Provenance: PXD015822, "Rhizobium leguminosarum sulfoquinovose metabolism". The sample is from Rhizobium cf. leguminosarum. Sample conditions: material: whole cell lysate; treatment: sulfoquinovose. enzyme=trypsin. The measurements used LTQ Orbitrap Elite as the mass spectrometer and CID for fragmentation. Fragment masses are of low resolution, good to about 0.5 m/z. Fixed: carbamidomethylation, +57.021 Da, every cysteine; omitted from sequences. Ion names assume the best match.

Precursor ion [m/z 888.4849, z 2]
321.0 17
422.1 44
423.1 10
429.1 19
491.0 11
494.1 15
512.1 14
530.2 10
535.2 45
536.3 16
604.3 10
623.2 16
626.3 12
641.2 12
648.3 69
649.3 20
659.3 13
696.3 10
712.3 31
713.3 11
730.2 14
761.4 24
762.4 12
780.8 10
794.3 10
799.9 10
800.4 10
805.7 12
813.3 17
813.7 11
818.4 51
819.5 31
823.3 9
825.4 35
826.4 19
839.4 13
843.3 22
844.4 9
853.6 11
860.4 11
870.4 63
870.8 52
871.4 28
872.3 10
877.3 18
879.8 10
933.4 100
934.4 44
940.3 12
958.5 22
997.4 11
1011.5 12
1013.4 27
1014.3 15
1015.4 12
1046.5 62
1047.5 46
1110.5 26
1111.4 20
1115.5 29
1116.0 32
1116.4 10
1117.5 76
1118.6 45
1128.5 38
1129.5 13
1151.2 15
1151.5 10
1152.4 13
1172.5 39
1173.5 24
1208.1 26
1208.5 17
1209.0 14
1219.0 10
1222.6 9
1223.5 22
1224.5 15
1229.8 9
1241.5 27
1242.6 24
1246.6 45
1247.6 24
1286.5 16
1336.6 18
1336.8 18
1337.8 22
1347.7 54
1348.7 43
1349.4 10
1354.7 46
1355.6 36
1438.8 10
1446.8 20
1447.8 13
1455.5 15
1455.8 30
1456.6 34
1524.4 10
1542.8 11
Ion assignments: y3 (321.0), y4 (422.1), y4 iso1 (423.1), b4 (429.1), b5-18 (512.1), b5 (530.2), y5 (535.2), y5 iso1 (536.3), b6-18 (641.2), y6 (648.3), y6 iso1 (649.3), b6 (659.3), b7-18 (712.3), b7-18 iso1 (713.3), b7 (730.2), y7 (761.4), y7 iso1 (762.4), y8-18 (800.4), y8 (818.4), y8 iso1 (819.5), b8-18 (825.4), b8-18 iso1 (826.4), b8 (843.3), b8 iso1 (844.4), y9 (933.4), y9 iso1 (934.4), b9 (958.5), b10-18 (997.4), y10 (1046.5), y10 iso1 (1047.5), b11-18 (1110.5), b11-18 iso1 (1111.4), y11 (1117.5), y11 iso1 (1118.6), b11 (1128.5), b11 iso1 (1129.5), b12-18 (1223.5), b12-18 iso1 (1224.5), b12 (1241.5), b12 iso1 (1242.6), y12 (1246.6), y12 iso1 (1247.6), b13-18 (1336.6), y13 (1347.7), y13 iso1 (1348.7), b13 (1354.7), b13 iso1 (1355.6), y14 (1446.8), y14 iso1 (1447.8), b14 (1455.8), b14 iso1 (1456.6), b15 (1542.8)
Ranked matches:
1. ESIVTEALDGLLLTSSK 99%
PTMs: none
Formula: C77H134N18O29
Theoretical neutral mass: 1774.9564 Da
Share of listed intensity explained: 65%
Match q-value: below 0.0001